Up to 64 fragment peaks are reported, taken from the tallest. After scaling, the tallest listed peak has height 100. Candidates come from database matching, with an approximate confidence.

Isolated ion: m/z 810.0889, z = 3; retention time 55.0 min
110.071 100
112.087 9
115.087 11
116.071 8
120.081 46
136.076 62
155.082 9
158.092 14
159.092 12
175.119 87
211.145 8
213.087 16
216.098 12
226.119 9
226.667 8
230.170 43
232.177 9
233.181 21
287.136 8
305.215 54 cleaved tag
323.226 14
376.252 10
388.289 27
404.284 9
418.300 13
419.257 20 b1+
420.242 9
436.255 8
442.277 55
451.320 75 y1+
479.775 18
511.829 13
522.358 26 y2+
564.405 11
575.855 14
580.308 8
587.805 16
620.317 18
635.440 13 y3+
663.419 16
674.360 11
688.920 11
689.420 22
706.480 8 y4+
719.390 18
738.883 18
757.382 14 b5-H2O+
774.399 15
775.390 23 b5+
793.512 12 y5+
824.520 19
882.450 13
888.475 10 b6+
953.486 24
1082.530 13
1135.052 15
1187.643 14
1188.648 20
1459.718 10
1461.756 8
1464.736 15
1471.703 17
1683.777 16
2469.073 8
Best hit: [+304.2071]-NPDGSLSQAAMMQSALAK[+304.2071]
Conf.: very likely
Chemical formula: C90[13C]14H176N24[15N]4O33S2 | Calculated mass: 2427.2747 Da | Intensity explained: 20% | Bond coverage: 8 of 17 | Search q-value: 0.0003 | Organism: Homo sapiens | Measured neutral mass: 2427.245 Da | Order not fixed by the main ion series: P2-S5, S7-Q13

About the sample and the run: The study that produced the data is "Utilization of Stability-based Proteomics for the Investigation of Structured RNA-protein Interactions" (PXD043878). Origin (species): Homo sapiens. Recorded for this sample: strain: LNCaP; material: nuclear lysate. Proteins were subjected to digestion with trypsin. Run on Orbitrap Exploris 480, fragmented with HCD.